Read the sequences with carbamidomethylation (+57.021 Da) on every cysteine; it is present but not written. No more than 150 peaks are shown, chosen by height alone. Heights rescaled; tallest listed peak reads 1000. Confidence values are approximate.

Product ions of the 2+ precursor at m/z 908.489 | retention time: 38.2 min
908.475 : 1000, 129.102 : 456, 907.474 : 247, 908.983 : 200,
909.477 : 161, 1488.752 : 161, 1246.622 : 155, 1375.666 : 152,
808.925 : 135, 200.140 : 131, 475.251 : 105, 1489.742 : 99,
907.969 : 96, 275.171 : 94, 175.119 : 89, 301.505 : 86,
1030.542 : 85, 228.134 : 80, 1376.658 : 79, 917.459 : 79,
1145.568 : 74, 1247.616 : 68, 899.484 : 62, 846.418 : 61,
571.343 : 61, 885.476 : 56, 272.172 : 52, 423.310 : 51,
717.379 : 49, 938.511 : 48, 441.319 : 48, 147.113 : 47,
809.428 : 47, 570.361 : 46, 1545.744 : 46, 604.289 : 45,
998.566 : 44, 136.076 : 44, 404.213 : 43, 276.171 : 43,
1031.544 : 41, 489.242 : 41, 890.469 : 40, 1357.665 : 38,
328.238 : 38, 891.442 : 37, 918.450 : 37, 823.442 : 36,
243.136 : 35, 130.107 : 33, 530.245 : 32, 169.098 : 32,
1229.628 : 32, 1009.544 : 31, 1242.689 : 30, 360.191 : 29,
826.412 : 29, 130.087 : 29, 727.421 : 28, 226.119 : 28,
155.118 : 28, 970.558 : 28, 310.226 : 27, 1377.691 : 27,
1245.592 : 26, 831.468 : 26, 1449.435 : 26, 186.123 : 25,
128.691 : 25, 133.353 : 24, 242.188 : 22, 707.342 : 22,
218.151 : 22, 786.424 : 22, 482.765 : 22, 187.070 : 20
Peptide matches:
1. AKKLETDLAELEAEGAK, probability 0.99
Molecular formula: C78H134N20O29
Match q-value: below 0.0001
From protein: DNA-directed RNA polymerase subunit beta' (rpoC, A0ABY6I9X6)
Neutral mass: 1814.963 Da
Ions assigned: {"129.102": "y1-H2O", "130.087": "y1-NH3", "130.107": "y1-H2O isotope", "147.113": "y1", "187.070": "internal-EG", "200.140": "b2", "218.151": "y2", "242.188": "internal-KL", "243.136": "internal-LE", "275.171": "y3", "310.226": "b3-H2O", "328.238": "b3", "404.213": "y4", "423.310": "b4-H2O", "441.319": "b4", "475.251": "y5", "570.361": "b5", "604.289": "y6", "717.379": "y7", "808.925": "y15++", "809.428": "y15++ isotope", "846.418": "y8", "899.484": "precursor-H2O++", "917.459": "y9", "970.558": "b9", "1030.542": "y10", "1031.544": "y10 isotope", "1145.568": "y11", "1246.622": "y12", "1247.616": "y12 isotope", "1357.665": "y13-H2O", "1375.666": "y13", "1376.658": "y13 isotope", "1488.752": "y14"}

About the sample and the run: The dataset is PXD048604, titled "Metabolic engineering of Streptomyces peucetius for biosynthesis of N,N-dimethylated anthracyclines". Origin (species): Streptomyces peucetius subsp. caesius. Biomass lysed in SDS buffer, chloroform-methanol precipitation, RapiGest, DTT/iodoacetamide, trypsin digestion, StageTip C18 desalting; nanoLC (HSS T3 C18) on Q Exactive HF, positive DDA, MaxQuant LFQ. Protein cleavage by trypsin. Fragmentation was carried out by HCD, with Q Exactive HF as the instrument.